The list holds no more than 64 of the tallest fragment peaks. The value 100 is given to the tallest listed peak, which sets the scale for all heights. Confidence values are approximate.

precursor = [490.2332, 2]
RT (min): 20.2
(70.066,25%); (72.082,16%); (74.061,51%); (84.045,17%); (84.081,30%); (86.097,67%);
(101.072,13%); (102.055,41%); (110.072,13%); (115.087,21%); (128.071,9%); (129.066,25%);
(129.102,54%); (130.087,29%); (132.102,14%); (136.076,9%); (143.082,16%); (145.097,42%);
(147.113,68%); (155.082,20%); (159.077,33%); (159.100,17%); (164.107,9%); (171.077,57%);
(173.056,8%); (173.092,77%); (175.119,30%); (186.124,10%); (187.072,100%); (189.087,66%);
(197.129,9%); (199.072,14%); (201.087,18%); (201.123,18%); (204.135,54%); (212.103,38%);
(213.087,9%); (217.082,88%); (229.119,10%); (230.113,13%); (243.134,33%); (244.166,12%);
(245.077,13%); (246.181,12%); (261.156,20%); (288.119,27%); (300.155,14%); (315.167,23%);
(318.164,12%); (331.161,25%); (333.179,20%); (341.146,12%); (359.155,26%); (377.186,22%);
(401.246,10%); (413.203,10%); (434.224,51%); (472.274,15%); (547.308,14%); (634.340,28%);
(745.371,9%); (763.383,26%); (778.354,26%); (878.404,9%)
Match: TDESITEGK
Certainty: high
Calculated mass: 978.4506 Da; Mass error: +1.3 ppm; Intensity explained: 46%; Bonds covered: 8 of 8
Peak annotations: {"a1": 74.061, "immonium E-H2O": 84.045, "immonium K-NH3": 84.081, "immonium L/I": 86.097, "immonium E": 102.055, "y1-H2O": 129.102, "y1-NH3": 130.087, "y1": 147.113, "y2-H2O": 186.124, "a2": 189.087, "b2-H2O": 199.072, "y2": 204.135, "b2": 217.082, "internal-TEG": 288.119, "y3-H2O": 315.167, "y3": 333.179, "y4": 434.224, "y5": 547.308, "y6": 634.340, "y7-H2O": 745.371, "y7": 763.383, "y8": 878.404}

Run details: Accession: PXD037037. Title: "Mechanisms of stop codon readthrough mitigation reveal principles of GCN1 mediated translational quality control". Species listed for the study: Caenorhabditis elegans and Homo sapiens. The sample was digested using trypsin. The mass spectrometer used was Q Exactive HF, with HCD as the fragmentation method.